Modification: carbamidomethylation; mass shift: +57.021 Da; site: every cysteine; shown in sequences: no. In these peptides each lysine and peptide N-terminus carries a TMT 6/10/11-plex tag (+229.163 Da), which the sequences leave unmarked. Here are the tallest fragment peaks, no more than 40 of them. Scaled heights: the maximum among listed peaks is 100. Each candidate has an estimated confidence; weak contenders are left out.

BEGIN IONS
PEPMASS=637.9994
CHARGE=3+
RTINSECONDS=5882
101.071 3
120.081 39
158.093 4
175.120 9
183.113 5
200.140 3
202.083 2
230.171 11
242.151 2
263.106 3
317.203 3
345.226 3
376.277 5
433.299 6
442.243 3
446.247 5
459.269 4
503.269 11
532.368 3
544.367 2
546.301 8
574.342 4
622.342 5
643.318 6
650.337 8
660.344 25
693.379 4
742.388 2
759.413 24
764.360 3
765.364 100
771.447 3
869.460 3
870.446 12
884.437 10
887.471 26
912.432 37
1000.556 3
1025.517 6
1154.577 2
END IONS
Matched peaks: 175.12 -> y1+ +R, 345.23 -> y3+ +GL, 459.27 -> y4+ +N, 546.30 -> y5+ +S, 660.34 -> y6+ +N, 759.41 -> y7+ +V, 887.47 -> y8+ +Q, 1000.56 -> y9+ +I, 317.20 -> b1+ +S, 446.25 -> b2+ +E, 503.27 -> b3+ +G, 650.34 -> b4+ +F, 765.36 -> b5+ +D, 912.43 -> b6+ +F, 1025.52 -> b7+ +I, 158.09 -> y1-NH3+, 442.24 -> y4-NH3+, 643.32 -> y6-NH3+, 742.39 -> y7-NH3+, 869.46 -> y8-H2O+, 870.45 -> y8-NH3+, 622.34 -> a4+, 884.44 -> a6+, 202.08 -> int NS, 242.15 -> int IQ, 263.11 -> int FD, 101.07 -> imm. Q, 120.08 -> imm. F, 230.17 -> tag ion
Best match: SEGFDFIQVNSNGLR (0.99)
Formula: C81[13C]4H131N22[15N]O27
Explained intensity: 91%
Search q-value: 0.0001
Species: Desulfitobacterium hafniense
Precursor neutral mass: 1910.976 Da
Residues the ladder does not order: G13-L14

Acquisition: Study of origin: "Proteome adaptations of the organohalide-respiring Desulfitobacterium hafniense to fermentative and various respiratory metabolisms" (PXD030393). The origin of the sample is Desulfitobacterium hafniense DCB-2. Experimental condition: strain: DCB-2; material: cells; extract: OFF-Gel peptide fraction; fraction: 01. Proteins were proteolysed with trypsin. Fragmentation was carried out by HCD, with Orbitrap Fusion Lumos as the instrument.